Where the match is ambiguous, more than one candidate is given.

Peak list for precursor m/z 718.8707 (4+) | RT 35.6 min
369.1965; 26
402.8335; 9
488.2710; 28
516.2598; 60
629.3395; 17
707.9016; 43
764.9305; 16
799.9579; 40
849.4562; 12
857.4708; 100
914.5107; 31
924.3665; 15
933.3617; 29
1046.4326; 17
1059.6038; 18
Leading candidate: TQAWSDEDLLDALNQLEEGLKDKIK (90%)
Modified residues: none; Formula: C125H202N32O45; Calculated monoisotopic mass: 2871.4502 Da; Intensity explained: 54%; Cleavages seen: 6 of 24; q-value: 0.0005
Peaks accounted for:
369.1965; 26 "none"
402.8335; 9 "none"
488.2710; 28 "none"
516.2598; 60 "none"
629.3395; 17 "none"
707.9016; 43 "y12++"
764.9305; 16 "none"
799.9579; 40 "y14++"
849.4562; 12 "none"
857.4708; 100 "y15++"
914.5107; 31 "none"
924.3665; 15 "none"
933.3617; 29 "b8+"
1046.4326; 17 "b9+"
1059.6038; 18 "y9+"

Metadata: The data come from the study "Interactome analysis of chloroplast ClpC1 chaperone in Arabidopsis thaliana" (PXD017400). The biological source of the sample is Arabidopsis thaliana. Sample conditions: material: rosette leaf, StrepTactin affinity eluate. The protease used was trypsin. Instrument | Q Exactive.